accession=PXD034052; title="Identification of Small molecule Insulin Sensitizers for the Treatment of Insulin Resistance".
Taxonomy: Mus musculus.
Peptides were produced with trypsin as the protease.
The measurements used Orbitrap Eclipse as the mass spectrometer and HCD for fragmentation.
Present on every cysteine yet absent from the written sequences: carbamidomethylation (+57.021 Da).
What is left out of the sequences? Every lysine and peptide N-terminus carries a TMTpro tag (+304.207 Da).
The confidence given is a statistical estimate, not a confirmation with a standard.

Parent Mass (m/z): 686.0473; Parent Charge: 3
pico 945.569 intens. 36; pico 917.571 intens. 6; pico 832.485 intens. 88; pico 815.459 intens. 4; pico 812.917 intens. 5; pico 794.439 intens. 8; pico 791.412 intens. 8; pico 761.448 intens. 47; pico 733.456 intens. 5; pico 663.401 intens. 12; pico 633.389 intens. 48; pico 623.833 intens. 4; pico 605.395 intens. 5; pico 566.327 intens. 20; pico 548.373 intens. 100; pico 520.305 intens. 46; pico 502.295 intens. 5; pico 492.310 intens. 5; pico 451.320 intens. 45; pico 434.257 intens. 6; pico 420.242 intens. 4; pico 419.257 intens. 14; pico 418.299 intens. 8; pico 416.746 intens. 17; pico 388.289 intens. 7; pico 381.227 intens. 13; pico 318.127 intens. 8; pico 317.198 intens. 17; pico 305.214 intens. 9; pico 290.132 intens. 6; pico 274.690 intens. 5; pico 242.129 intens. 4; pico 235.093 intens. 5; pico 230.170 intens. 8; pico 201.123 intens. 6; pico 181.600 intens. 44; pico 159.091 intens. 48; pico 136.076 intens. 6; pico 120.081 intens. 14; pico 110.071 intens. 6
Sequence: NTLQAIWMMDPK (confidence 99%)
Error: +2.8 ppm
Intensity explained: 73%
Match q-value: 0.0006
Species: Mus musculus
Neutral mass: 2055.120 Da
Order not shown by the fragments: W7-M8
Interpreted peaks: y1 451.320; y2 548.373; y2^2 274.690; y3 663.401; y4 794.439; b1 419.257; b2 520.305; b3 633.389; b4 761.448; b5 832.485; b6 945.569; b2-H2O 502.295; b5-NH3 815.459; a2 492.310; a3 605.395; a4 733.456; a6 917.571; internal WM-CO 290.132; internal WM 318.127; immonium W 159.091; whole tag 305.214